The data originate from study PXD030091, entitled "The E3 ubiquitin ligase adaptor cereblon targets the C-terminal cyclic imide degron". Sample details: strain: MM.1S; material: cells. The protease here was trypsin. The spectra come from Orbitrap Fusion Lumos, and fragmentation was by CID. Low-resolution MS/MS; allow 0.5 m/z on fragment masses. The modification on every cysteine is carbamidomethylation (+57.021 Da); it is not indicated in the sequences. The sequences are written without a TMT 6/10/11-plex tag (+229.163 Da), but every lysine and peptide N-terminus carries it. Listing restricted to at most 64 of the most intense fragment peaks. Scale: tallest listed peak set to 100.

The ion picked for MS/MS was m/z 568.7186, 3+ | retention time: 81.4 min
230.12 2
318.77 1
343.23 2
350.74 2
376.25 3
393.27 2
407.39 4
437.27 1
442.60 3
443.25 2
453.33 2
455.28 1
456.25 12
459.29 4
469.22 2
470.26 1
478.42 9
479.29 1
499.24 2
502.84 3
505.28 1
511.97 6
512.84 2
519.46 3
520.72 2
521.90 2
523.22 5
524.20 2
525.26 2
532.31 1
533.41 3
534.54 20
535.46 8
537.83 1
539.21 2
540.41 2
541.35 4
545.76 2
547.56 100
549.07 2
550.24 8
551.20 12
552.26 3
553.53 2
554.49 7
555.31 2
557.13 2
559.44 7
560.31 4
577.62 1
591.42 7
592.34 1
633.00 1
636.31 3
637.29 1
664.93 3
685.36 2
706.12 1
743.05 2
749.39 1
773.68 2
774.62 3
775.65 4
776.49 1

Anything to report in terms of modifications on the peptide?
Yes. Reportable: oxidation on M8.

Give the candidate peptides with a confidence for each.
1) KILAAIIM(+15.99)K: 0.99

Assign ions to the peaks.
376.25 y1, 478.42 b5 2+, 502.84 y7 2+, 523.22 y2, 524.20 y2 iso1, 534.54 b6 2+, 551.20 y8-NH3 2+, 591.42 b7 2+, 636.31 y3, 637.29 y3 iso1, 664.93 b8 2+

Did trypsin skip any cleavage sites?
1, namely after K1.

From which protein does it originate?
Double-stranded RNA-specific adenosine deaminase (ADAR, P55265, Homo sapiens), residues 867 to 875 (shared; other genes: 1).

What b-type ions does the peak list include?
b5, b6, b7 and b8.

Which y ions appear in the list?
y1, y2, y3 and y7.